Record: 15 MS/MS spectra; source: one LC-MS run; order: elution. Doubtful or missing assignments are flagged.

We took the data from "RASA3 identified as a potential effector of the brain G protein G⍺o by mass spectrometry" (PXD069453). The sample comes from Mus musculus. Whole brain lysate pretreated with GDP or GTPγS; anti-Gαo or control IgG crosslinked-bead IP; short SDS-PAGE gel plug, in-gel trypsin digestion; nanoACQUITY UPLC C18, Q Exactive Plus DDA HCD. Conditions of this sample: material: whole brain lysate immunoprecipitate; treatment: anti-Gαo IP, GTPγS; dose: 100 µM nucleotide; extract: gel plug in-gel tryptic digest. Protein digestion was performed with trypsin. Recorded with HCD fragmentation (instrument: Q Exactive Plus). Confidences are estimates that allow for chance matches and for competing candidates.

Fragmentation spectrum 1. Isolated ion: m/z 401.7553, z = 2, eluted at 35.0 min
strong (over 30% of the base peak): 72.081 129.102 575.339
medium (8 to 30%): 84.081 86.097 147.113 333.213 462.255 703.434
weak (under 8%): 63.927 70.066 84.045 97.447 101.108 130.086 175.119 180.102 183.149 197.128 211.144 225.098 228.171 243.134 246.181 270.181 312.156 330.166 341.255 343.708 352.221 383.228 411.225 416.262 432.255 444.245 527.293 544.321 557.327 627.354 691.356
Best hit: VKIESVK [90%]
PTMs: none; Explained intensity: 85%; Backbone bonds with an ion: 6 of 6; Observed mass: 801.496 Da
Ion assignments: imm V (72.081), imm E-H2O (84.045), imm K-NH3 (84.081), imm L/I (86.097), imm K (101.108), y1-H2O (129.102), y1-NH3 (130.086), y1 (147.113), b2-NH3 (211.144), b2 (228.171), int. IE (243.134), y2 (246.181), int. IES-H2O (312.156), int. IES (330.166), y3 (333.213), b3 (341.255), y6-NH3++ (343.708), y6++ (352.221), y4-H2O (444.245), y4 (462.255), b5 (557.327), y5 (575.339), y6 (703.434)

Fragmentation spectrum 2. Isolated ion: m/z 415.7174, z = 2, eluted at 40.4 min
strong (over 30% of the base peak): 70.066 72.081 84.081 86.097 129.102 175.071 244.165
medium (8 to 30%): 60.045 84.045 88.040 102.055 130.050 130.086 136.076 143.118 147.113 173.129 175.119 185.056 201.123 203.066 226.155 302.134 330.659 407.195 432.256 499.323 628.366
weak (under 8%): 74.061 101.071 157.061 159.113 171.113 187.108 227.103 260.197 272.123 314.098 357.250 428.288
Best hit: DSQ[Deamidated]AALPK [99%]
PTMs: deamidation on Q3; Explained intensity: 62%; Backbone bonds with an ion: 6 of 7; Observed mass: 829.420 Da
Ion assignments: imm S (60.045), imm P (70.066), imm K-NH3 (84.081), imm L/I (86.097), a1 (88.040), y1-H2O (129.102), y1-NH3 (130.086), y1 (147.113), a2 (175.071), b2-H2O (185.056), b2 (203.066), y2-H2O (226.155), y2 (244.165), int. Q[Deamidated]AA (272.123), b3-H2O (314.098), y3 (357.250), y4 (428.288), y5 (499.323), y6 (628.366)

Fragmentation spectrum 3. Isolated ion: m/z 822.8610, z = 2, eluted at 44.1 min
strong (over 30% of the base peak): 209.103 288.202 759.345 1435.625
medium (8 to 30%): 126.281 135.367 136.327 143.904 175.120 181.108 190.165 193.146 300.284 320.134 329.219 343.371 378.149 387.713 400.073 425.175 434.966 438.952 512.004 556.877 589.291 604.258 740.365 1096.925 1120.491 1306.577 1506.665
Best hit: HAESVETEGDGEDLR via the M+1 peak [99%]
PTMs: none; Explained intensity: 55%; Backbone bonds with an ion: 8 of 14; Observed mass: 1643.707 Da (M+1 peak)
Ion assignments: y1 (175.120), a2 (181.108), b2 (209.103), y2 (288.202), b3-H2O (320.134), b4 (425.175), y5 (589.291), y10 (1120.491), y12 (1306.577), y13 (1435.625), y14 (1506.665)

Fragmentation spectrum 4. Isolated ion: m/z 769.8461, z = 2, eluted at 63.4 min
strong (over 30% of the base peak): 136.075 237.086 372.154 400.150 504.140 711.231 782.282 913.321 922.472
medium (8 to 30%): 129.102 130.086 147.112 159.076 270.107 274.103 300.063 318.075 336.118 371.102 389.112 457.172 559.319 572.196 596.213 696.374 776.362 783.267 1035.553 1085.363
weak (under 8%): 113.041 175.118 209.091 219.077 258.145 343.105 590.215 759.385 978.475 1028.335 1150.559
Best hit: C[Pyro-carbamidomethyl]SSADLPEHQGNLK [70%] / none of these [30%]
Observed mass: 1537.678 Da
Ion assignments: y1-H2O (129.102), y1-NH3 (130.086), y1 (147.112), int. SAD (274.103), b3-H2O (300.063), b3 (318.075), b4-H2O (371.102), b4 (389.112), b5 (504.140), y5 (559.319), y6 (696.374), y8 (922.472), y9 (1035.553)

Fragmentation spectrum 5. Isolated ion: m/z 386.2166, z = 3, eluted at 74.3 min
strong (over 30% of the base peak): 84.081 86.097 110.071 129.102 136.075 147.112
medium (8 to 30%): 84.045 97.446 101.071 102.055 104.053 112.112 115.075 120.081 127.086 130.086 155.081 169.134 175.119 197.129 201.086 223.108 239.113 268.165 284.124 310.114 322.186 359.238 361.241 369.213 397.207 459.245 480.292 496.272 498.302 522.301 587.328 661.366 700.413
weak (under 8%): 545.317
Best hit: [Delta:H(2)C(2)]-LGAEVYHTLK [90%]
PTMs: an acetaldehyde adduct on the N-terminus; Explained intensity: 66%; Backbone bonds with an ion: 7 of 9; Observed mass: 1155.628 Da
Ion assignments: imm E-H2O (84.045), imm K-NH3 (84.081), imm L/I (86.097), imm E (102.055), imm H (110.071), a1 (112.112), y1-H2O (129.102), y1-NH3 (130.086), imm Y (136.075), y1 (147.112), a2 (169.134), b2 (197.129), int. AE (201.086), int. HT (239.113), b3 (268.165), y3 (361.241), a4 (369.213), b4 (397.207), y4-H2O (480.292), b5 (496.272), y4 (498.302), y5 (661.366)

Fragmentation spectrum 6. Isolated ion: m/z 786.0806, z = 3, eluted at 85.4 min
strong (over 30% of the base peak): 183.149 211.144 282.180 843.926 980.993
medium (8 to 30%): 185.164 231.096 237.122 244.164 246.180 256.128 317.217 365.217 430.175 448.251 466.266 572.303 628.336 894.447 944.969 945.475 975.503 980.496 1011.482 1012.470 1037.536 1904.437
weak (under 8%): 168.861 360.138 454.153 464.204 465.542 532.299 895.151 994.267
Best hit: IPPSAAVSQELYEPGLEPSATAK via the M+1 peak [55%] / none of these [45%]
Observed mass: 2355.220 Da (M+1 peak)
Ion assignments: a2 (183.149), b2 (211.144), int. PSA (256.128), b5-H2O (448.251), b5 (466.266), y18++ (945.475), b10 (980.496), y19++ (980.993)

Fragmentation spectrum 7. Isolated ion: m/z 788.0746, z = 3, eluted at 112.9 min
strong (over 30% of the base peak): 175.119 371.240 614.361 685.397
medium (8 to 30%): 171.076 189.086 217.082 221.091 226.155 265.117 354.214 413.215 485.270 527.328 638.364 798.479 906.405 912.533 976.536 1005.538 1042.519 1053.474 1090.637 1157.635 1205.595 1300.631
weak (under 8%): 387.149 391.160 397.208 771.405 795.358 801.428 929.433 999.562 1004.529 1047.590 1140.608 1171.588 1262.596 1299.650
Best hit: SETSPKPW[Oxidation]IYGTSNLASGVPVR [50%] / SETSPKP[Oxidation]WIYGTSNLASGVPVR [10%] / SETSP[Oxidation]KPWIYGTSNLASGVPVR [10%] / none of these [30%]
Same sequence; the site is what is uncertain.
Observed mass: 2361.202 Da
Ion assignments under the best match: y1 (175.119), a2 (189.086), b2 (217.082), int. YG (221.091), int. PK (226.155), y3-NH3 (354.214), y3 (371.240), b4-H2O (387.149), int. PW[Oxidation]I (413.215), y5 (527.328), y6 (614.361), int. PKPW[Oxidation]I (638.364), y7 (685.397), y8 (798.479), int. PKPW[Oxidation]IY (801.428), y9 (912.533), b8 (929.433), y10 (999.562), b9 (1042.519), y12-NH3 (1140.608), y12 (1157.635), b10 (1205.595), b11 (1262.596)

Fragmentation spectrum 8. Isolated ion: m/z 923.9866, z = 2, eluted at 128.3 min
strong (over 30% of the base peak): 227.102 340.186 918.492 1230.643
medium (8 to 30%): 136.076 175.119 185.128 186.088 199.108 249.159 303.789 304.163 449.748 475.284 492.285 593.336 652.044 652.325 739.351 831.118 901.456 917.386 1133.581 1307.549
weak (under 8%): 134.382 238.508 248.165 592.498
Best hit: LYPELPSQPEVTPFTK via the M+1 peak [90%]
PTMs: none; Explained intensity: 61%; Backbone bonds with an ion: 6 of 15; Observed mass: 1845.959 Da (M+1 peak)
Ion assignments: imm Y (136.076), int. TP (199.108), int. PE (227.102), y2 (248.165), a2 (249.159), y4 (492.285), y5 (593.336), y8-NH3 (901.456), y8 (918.492), y10 (1133.581), y11 (1230.643)

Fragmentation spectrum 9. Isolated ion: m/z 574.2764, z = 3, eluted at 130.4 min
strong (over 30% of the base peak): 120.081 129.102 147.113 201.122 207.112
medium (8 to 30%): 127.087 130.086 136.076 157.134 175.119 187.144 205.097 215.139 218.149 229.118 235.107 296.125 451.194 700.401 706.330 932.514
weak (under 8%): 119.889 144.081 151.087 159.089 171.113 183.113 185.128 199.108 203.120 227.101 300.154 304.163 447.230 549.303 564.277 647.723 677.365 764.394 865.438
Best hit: SFGGGTGSGFTSLLM[Oxidation]ER via the M+1 peak [90%]
PTMs: oxidation on M15; Explained intensity: 37%; Backbone bonds with an ion: 8 of 16; Observed mass: 1719.807 Da (M+1 peak)
Ion assignments: imm F (120.081), y1 (175.119), a2 (207.112), b2 (235.107), y2 (304.163), y3 (451.194), y4 (564.277), y5 (677.365), y6-CH4SO (700.401), y14-NH3++ (706.330), y6 (764.394), y7 (865.438)

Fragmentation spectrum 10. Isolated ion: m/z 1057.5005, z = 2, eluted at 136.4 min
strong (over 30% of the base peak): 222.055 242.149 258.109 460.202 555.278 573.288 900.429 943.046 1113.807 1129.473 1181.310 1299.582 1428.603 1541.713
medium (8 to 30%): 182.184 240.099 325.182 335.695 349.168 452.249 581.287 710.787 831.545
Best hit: TTEQLIEAVNN[Deamidated]GDFEAYAK [70%] / TTEQLIEAVN[Deamidated]NGDFEAYAK [20%]
Same sequence; the site is what is uncertain.
Observed mass: 2112.986 Da
Ion assignments under the best match: int. EQ-H2O (240.099), int. QL (242.149), int. EQ (258.109), y4 (452.249), b4 (460.202), b5-H2O (555.278), b5 (573.288), y5 (581.287), y10 (1129.473), y12 (1299.582), y13 (1428.603), y14 (1541.713)

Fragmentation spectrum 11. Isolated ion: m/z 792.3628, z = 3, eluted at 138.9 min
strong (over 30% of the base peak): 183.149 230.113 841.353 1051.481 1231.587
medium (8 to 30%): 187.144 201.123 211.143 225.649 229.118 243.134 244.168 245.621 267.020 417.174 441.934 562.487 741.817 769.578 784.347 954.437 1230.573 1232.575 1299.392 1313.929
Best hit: DIFEEDNYSPIPIGSEEEYK via the M+1 peak [90%]
PTMs: none; Explained intensity: 32%; Backbone bonds with an ion: 4 of 19; Observed mass: 2374.067 Da (M+1 peak)
Ion assignments: a2 (201.123), b2 (229.118), y7 (841.353), y8 (954.437), y9 (1051.481)

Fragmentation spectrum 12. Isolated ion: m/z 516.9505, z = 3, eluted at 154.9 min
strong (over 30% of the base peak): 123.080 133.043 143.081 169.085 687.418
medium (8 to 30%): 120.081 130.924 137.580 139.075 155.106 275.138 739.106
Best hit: no peptide assigned
Observed mass: 1547.830 Da

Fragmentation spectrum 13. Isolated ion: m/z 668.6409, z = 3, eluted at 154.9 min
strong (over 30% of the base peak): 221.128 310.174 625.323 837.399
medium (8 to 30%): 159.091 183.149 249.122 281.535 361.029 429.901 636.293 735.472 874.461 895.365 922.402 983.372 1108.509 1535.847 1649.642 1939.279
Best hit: TFDEWKDMIPDLSDYK via the M+1 peak [90%]
PTMs: none; Explained intensity: 51%; Backbone bonds with an ion: 5 of 15; Observed mass: 2002.901 Da (M+1 peak)
Ion assignments: imm W (159.091), a2 (221.128), b2 (249.122), y2 (310.174), y5 (625.323), y7 (837.399), b7 (922.402)

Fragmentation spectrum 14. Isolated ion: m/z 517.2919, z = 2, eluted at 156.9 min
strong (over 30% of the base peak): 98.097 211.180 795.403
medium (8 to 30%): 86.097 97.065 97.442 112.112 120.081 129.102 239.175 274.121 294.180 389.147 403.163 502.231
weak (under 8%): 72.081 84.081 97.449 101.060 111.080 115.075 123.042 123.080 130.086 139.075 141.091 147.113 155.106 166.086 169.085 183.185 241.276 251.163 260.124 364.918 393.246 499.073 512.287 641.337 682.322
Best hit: [Delta:H(2)C(2)]-LVLC[Carbamidomethyl]EVFK [85%] / none of these [15%]
PTMs: an acetaldehyde adduct on the N-terminus and carbamidomethylation on C4; Explained intensity: 69%; Backbone bonds with an ion: 6 of 7; Observed mass: 1032.569 Da
Ion assignments: imm V (72.081), imm K-NH3 (84.081), imm L/I (86.097), a1 (112.112), imm F (120.081), y1-H2O (129.102), y1-NH3 (130.086), y1 (147.113), a2 (211.180), b2 (239.175), int. LC[Carbamidomethyl] (274.121), y2 (294.180), int. C[Carbamidomethyl]EV (389.147), y3 (393.246), int. LC[Carbamidomethyl]E (403.163), int. VLC[Carbamidomethyl]E (502.231), b4 (512.287), b5 (641.337), y5 (682.322), y6 (795.403)

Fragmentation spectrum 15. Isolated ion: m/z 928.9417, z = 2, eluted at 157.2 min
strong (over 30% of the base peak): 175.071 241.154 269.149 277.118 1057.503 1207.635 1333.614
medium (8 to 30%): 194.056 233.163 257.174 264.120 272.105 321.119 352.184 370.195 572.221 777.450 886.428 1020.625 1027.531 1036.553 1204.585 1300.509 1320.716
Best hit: [Delta:H(2)C(2)]-ELTEEKETAFEFLSSA [40%] / none of these [60%]
Observed mass: 1855.869 Da
Ion assignments: int. SS (175.071), a2 (241.154), y3 (264.120), b2 (269.149), int. FE (277.118), b3-H2O (352.184), b3 (370.195), b9 (1057.503), b10 (1204.585), b11 (1333.614)